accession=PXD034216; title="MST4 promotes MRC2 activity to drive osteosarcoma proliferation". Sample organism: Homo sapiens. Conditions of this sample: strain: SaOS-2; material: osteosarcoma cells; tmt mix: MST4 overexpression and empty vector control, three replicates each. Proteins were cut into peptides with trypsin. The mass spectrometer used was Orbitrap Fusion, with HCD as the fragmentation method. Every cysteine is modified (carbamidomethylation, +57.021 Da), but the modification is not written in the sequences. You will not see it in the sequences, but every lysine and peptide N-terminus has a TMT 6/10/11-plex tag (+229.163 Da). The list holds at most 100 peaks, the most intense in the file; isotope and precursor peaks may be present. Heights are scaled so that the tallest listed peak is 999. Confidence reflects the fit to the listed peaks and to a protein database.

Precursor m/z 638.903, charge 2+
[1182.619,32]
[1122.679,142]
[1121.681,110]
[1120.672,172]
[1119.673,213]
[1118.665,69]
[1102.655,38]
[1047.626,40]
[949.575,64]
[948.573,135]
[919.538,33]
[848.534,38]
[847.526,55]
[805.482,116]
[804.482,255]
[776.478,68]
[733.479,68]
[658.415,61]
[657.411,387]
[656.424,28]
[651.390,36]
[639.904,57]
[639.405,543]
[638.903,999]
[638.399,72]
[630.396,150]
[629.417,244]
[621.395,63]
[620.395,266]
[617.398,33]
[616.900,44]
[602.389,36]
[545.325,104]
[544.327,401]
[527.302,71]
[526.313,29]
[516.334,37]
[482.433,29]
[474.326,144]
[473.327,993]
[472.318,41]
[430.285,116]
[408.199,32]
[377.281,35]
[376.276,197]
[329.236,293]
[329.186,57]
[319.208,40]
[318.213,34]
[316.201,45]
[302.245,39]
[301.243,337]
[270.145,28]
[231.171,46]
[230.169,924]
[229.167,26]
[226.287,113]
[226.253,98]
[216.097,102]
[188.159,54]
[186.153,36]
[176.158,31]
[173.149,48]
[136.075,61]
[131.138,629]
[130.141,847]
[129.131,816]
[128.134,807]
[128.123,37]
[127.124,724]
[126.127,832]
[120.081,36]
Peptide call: VTNIFPK
Reliability: 0.99
PTMs: only the fixed ones; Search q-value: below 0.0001; Species: Homo sapiens; Precursor neutral mass: 1275.791 Da; Order taken from the database: none
Peaks accounted for:
| m/z | ion |
|---|---|
| 376.276 | y1 |
| 473.327 | y2 |
| 620.395 | y3 |
| 733.479 | y4 |
| 847.526 | y5 |
| 948.573 | y6 |
| 329.236 | b1 |
| 430.285 | b2 |
| 544.327 | b3 |
| 657.411 | b4 |
| 804.482 | b5 |
| 602.389 | y3-H2O |
| 526.313 | b3-H2O |
| 527.302 | b3-NH3 |
| 301.243 | a1 |
| 516.334 | a3 |
| 629.417 | a4 |
| 630.396 | precursor-NH3(2+) |
| 638.903 | precursor(2+) |
| 216.097 | internal TN |
| 120.081 | imm. F |
| 230.169 | tag ion |
| 126.127 | reporter |
| 127.124 | reporter |
| 128.123 | reporter |
| 128.134 | reporter |
| 129.131 | reporter |
| 130.141 | reporter |
| 131.138 | reporter |
| 231.171 | tag ion M+1 |
| 302.245 | a1 M+1 |
| 377.281 | y1 M+1 |
| 474.326 | y2 M+1 |
| 621.395 | y3 M+1 |
| 639.405 | precursor(2+) M+1 |
| 639.904 | precursor(2+) M+2 |
| 658.415 | b4 M+1 |
| 805.482 | b5 M+1 |
| 848.534 | y5 M+1 |
| 949.575 | y6 M+1 |